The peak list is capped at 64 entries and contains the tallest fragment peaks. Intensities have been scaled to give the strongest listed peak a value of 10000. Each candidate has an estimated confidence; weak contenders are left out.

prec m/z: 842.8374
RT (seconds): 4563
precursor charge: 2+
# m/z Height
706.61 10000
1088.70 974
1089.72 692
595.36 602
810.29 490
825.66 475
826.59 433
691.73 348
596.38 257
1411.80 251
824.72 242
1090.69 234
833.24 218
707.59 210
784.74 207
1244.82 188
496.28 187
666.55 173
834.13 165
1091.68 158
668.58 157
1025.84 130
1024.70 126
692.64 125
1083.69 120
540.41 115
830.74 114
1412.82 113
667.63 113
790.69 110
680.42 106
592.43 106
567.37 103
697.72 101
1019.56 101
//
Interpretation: SWPGC(pam)QEC(cam)PAC(cam)YR
Conf.: 25%
Neutral mass: 1683.660 Da
Matched peaks: 666.55 y5, 1411.80 y11, 706.61 y11^2, 1088.70 a9, 1412.82 y11 13C

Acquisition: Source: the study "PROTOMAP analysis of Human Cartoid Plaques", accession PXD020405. The material is from Homo sapiens. Sample conditions: material: carotid atherosclerotic plaque tissue; clinical group: carotid atherosclerosis; method: SDS-PAGE in-gel tryptic digest, label-free LC-MS/MS; fraction: gel band 1. Peptides were produced with trypsin as the protease. MS2 fragmentation method: CID. Low-resolution MS/MS; allow 0.5 m/z on fragment masses.